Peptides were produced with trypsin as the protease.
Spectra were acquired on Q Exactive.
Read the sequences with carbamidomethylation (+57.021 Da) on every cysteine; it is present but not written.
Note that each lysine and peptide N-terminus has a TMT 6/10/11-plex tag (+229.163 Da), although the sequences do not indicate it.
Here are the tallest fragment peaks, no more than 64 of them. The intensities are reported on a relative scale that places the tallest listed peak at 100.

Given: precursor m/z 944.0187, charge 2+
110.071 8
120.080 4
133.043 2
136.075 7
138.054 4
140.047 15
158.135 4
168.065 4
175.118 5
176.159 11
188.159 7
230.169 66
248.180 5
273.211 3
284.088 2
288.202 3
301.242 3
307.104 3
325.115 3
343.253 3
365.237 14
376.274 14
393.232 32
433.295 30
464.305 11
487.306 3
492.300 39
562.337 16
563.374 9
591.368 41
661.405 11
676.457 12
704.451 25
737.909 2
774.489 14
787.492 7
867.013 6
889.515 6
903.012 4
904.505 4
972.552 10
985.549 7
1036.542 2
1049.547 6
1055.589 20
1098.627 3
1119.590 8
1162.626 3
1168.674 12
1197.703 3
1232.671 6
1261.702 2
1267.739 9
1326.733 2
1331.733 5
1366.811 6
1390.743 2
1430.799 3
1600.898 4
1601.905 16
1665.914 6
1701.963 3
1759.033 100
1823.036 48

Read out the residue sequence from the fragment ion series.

At charge 2+, a precursor m/z of 944.0187 gives a neutral mass of 1886.023 Da.

y series, read from the C-terminus, starting from water plus a proton (19.018):
y1 376.274: +357.256 = K(+229.16)
y2 433.295: +57.021 = G
y3 562.337: +129.042 = E
y4 661.405: +99.068 = V
y5 774.489: +113.084 = L/I
y6 889.515: +115.026 = D
y7 1036.542: +147.027 = M(+15.99)
Last y ion to MH+: 850.49 = a gap (residues unknown)

Reading from the N-terminal end, the b series starts at a proton (1.007):
b1 393.232: +392.225 = Y with the terminal +229.16
b2 492.300: +99.068 = V
b3 591.368: +99.068 = V
b4 704.451: +113.083 = L/I

The complement of y 1036.542 lies 147.04 from b 704.451: M(+15.99)

The matched peptide is YVVIM[+15.9949]M[+15.9949]DIVEGK, calculated mass 1886.030 Da. These steps cannot tell L from I.

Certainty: confident
Peak assignments:
- y1+, 376.274
- y2+, 433.295
- y3+, 562.337
- y4+, 661.405
- y5+, 774.489
- y6+, 889.515
- y7+, 1036.542
- b1+, 393.232
- b2+, 492.300
- b3+, 591.368
- b4+, 704.451
- y7-CH4SO+, 972.552
- y8-CH4SO+, 1119.590
- y9-CH4SO+, 1232.671
- y10-CH4SO+, 1331.733
- y11-CH4SO+, 1430.799
- b5-CH4SO+, 787.492
- b7-CH4SO+, 1049.547
- b8-CH4SO+, 1162.626
- b9-CH4SO+, 1261.702
- b10-CH4SO+, 1390.743
- a1+, 365.237
- a2+, 464.305
- a3+, 563.374
- a4+, 676.457
- immonium Y, 136.075
- tag ion, 230.169